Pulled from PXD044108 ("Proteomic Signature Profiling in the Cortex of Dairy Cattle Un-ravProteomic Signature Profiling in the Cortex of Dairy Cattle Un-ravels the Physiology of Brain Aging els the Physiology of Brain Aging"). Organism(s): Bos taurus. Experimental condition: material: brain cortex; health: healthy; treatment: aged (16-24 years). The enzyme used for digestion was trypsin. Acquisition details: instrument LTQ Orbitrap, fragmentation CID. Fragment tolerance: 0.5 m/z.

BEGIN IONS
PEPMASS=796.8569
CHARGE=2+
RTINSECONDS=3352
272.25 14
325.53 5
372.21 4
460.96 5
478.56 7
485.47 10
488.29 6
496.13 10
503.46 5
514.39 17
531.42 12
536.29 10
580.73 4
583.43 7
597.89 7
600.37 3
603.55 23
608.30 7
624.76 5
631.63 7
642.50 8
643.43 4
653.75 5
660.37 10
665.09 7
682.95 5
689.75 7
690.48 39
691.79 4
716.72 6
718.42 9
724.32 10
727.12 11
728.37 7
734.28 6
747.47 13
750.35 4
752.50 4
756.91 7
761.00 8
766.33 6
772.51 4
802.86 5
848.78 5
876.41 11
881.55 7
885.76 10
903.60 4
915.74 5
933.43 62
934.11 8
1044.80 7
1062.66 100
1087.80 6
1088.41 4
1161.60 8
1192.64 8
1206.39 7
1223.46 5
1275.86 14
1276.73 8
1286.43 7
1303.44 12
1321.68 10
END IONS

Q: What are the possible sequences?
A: TSENVEGSVSDSEPR (high, 99%)

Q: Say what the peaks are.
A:
* 272.25 = y2
* 488.29 = y4
* 503.46 = a5
* 514.39 = b5-NH3
* 531.42 = b5
* 603.55 = y5
* 642.50 = b6-H2O
* 660.37 = b6
* 690.48 = y6
* 772.51 = y7-NH3
* 876.41 = y8
* 903.60 = b9
* 933.43 = y9
* 1062.66 = y10
* 1161.60 = y11
* 1192.64 = b12
* 1275.86 = y12
* 1276.73 = y12 iso1
* 1321.68 = b13

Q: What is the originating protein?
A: Reticulon (RTN3, A0AAA9SSQ7), residues 546 to 560.

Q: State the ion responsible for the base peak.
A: Identity of m/z 1062.66: y10 - the last 10 residues (EGSVSDSEPR), charge 1+.

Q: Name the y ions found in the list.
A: y2, y4, y5, y6, y8, y9, y10, y11 and y12.

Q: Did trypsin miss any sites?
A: Missed cleavages: none.